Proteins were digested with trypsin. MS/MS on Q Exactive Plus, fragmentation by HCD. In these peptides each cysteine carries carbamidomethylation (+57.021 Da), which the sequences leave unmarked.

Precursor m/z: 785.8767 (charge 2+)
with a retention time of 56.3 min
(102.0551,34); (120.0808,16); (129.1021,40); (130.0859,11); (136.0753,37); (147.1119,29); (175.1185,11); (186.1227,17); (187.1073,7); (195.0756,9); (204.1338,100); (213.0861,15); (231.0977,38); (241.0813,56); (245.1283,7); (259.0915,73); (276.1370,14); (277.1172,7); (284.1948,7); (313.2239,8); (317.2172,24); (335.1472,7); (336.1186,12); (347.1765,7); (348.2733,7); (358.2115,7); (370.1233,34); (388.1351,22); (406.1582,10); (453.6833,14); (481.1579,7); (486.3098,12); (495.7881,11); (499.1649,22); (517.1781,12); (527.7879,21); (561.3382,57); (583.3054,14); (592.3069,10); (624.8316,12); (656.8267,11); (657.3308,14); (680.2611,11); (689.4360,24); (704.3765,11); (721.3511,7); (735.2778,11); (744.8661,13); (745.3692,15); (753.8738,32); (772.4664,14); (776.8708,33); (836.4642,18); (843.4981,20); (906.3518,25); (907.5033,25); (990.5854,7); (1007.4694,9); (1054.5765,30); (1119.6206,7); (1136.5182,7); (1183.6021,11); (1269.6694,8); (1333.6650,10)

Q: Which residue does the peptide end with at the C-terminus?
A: Lysine, i.e. K.

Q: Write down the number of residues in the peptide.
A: A total of 13 residues.

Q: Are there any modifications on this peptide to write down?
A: Yes, it has oxidation on M7.

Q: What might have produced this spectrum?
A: EEEEFAM[Oxidation]KPFIGK - 0.99

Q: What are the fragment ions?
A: 102.06: a1 | 120.08: F immonium | 129.10: y1-H2O | 130.09: y1-NH3 | 147.11: y1 | 186.12: y2-H2O | 187.11: y2-NH3 | 204.13: y2 | 231.10: a2 | 241.08: b2-H2O | 245.13: int PF | 259.09: b2 | 276.14: int M[Oxidation]K | 277.12: int EF | 317.22: y3 | 358.21: int PFI | 370.12: b3-H2O | 388.14: b3 | 406.16: int EEF | 495.79: y9-CH4SO^2 | 499.16: b4-H2O | 517.18: b4 | 527.79: y9^2 | 561.34: y5 | 583.31: y10-H2O^2 | 592.31: y10^2 | 624.83: y11-CH4SO^2 | 656.83: y11^2 | 657.33: y11^2+i | 689.44: y6 | 721.35: y12^2 | 735.28: b6 | 753.87: precursor-CH4SO^2 | 772.47: y7-CH4SO | 776.87: precursor-H2O^2 | 836.46: y7 | 907.50: y8 | 1054.58: y9 | 1119.62: y10-CH4SO | 1183.60: y10

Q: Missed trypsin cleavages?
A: None.

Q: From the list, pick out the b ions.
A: b2, b3, b4 and b6.

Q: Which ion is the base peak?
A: The signal at m/z 204.1338 corresponds to y2, namely the last 2 residues (GK), charge 1+.

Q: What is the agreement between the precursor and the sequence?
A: Against the calculated m/z of 785.8765, the error is +0.2 ppm.